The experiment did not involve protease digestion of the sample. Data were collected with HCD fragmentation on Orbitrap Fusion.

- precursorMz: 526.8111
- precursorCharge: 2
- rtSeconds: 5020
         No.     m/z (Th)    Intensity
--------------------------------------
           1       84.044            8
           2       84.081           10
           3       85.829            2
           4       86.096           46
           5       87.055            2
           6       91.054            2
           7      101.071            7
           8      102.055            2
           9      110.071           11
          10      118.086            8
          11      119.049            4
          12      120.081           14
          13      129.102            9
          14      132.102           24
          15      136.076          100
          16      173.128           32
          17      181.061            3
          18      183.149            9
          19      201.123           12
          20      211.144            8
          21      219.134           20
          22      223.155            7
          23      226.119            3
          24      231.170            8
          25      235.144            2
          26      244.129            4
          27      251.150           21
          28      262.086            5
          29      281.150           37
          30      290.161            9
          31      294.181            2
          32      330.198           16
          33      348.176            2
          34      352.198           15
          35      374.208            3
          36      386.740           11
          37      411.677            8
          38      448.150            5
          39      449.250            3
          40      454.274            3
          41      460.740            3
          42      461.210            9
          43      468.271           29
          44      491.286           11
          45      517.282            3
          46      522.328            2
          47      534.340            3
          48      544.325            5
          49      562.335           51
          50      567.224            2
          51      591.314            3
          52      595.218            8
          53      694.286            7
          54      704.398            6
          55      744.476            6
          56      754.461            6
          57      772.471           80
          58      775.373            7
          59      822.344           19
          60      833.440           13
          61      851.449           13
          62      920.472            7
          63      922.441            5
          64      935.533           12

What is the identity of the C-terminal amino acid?
V = valine.

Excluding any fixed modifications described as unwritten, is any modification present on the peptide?
No, none to report.

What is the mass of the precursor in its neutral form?
The calculation (m/z − 1.00728) × 2 returns 1051.608 Da.

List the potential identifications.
{"HLTPLPLYV": "99%"}

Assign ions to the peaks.
| m/z | ion |
|---|---|
| 86.096 | L/I immonium |
| 110.071 | H immonium |
| 118.086 | y1+ |
| 136.076 | Y immonium |
| 183.149 | internal-PL-CO |
| 211.144 | internal-PL |
| 223.155 | a2+ |
| 251.150 | b2+ |
| 281.150 | y2+ |
| 330.198 | b6++ |
| 352.198 | b3+ |
| 374.208 | internal-PLY |
| 386.740 | b7++ |
| 449.250 | b4+ |
| 468.271 | b8++ |
| 491.286 | y4+ |
| 534.340 | a5+ |
| 544.325 | b5-H2O+ |
| 562.335 | b5+ |
| 744.476 | a7+ |
| 754.461 | b7-H2O+ |
| 772.471 | b7+ |
| 935.533 | b8+ |
Probable second peptide in the scan: SLDKFIESI (2+), giving y1+ 132.102, b2+ 201.123, y2+ 219.134, y3+ 348.176, b5+ 591.314, b6+ 704.398, b7+ 833.440, y7+ 851.449, b8+ 920.472